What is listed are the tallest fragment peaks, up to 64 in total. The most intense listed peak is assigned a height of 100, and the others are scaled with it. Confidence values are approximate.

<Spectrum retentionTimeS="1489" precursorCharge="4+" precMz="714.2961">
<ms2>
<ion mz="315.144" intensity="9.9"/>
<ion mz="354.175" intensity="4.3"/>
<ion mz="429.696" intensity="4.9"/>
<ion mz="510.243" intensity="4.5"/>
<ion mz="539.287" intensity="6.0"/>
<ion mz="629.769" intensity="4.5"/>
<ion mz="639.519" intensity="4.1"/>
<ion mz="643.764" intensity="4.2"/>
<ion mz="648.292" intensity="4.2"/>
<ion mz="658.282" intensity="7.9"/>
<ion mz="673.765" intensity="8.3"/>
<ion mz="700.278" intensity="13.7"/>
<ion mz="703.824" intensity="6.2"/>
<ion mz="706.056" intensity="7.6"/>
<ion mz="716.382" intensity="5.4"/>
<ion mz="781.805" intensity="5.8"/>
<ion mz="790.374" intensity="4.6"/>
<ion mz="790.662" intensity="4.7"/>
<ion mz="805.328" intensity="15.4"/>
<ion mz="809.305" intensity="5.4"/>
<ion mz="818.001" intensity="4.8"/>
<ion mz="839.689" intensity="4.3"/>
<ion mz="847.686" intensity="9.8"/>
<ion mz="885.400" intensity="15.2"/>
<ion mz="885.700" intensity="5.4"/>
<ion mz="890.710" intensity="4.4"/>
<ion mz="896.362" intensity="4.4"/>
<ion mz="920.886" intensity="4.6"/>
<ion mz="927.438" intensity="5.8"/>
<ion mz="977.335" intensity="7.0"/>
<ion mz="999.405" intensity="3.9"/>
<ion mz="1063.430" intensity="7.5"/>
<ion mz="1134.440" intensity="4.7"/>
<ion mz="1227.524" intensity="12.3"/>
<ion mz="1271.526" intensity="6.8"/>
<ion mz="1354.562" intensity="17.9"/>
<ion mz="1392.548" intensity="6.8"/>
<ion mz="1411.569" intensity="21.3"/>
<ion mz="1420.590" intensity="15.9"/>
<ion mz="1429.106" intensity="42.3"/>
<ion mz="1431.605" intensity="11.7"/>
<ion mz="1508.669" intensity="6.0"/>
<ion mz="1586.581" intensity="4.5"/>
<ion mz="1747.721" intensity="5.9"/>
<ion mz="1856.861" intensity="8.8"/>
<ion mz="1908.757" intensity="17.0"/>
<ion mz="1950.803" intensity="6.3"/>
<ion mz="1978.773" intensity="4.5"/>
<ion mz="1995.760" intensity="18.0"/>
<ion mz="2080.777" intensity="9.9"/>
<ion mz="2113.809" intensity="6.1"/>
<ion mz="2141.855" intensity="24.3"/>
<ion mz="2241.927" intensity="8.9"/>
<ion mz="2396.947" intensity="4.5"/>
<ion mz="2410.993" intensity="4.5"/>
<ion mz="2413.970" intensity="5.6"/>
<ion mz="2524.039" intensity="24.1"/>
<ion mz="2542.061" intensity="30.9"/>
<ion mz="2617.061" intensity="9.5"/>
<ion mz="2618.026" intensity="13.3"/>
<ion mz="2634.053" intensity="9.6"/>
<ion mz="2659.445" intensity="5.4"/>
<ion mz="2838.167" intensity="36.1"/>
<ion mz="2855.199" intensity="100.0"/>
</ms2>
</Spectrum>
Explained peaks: 539.287 is y4 | 790.374 is y6 | 927.438 is y7 | 1747.721 is y14 | 2141.855 is y17 | 315.144 is b2 | 1354.562 is b22^2
Plausible peptides:
1. WQQGNVFSC[+57.0215]SVMHEALHNHYTQK with an iron(III) ion in place of three protons (+52.911 Da) (unlocalised) - 0.40
Observed mass: 2853.155 Da

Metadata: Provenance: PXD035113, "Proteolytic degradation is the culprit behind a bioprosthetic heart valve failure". organism=Homo sapiens. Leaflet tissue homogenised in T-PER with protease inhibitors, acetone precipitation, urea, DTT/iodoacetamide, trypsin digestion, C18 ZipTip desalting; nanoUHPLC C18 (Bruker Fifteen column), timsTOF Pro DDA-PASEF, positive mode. Digestion of the proteins employed trypsin.